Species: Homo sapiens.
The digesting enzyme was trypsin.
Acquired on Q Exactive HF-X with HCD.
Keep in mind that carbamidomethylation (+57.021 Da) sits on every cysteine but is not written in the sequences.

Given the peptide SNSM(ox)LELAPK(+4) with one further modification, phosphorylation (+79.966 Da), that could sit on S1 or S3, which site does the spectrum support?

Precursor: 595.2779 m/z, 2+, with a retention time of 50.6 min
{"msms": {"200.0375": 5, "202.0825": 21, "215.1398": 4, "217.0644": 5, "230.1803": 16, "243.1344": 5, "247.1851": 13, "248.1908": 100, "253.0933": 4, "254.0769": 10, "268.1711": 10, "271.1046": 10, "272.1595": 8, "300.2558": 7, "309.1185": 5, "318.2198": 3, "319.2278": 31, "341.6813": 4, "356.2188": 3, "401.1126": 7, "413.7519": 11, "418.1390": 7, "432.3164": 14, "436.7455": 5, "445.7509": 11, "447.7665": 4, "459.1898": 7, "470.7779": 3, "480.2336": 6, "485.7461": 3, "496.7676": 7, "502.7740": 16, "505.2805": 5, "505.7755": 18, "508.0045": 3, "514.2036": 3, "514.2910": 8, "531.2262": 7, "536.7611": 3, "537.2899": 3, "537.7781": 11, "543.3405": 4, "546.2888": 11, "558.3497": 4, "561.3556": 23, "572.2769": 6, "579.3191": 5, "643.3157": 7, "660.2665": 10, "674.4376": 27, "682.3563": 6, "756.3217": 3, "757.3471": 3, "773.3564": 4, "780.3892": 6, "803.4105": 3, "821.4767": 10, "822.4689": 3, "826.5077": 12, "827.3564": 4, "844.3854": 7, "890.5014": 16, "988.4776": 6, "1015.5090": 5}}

It is on S3, making the peptide SNS(ph)M(ox)LELAPK(+4). b2 at 202.0825 and y8 at 988.4776 will fit S3 but will not fit S1.

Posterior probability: 99%
Explained peaks: b2 202.0825 | int(LE-28) 215.1398 | y2-18 230.1803 | int(LE) 243.1344 | y2 248.1908 | b3-98 271.1046 | y3 319.2278 | int(LEL) 356.2188 | b4-98 418.1390 | y4 432.3164 | y8-98(2+) 445.7509 | y9-98(2+) 502.7740 | b5-98 531.2262 | y5-18 543.3405 | precursor-98(2+) 546.2888 | y5 561.3556 | b6-98 660.2665 | y6 674.4376 | b7-98 773.3564 | y7 821.4767 | b8-98 844.3854 | y8-98 890.5014 | y8 988.4776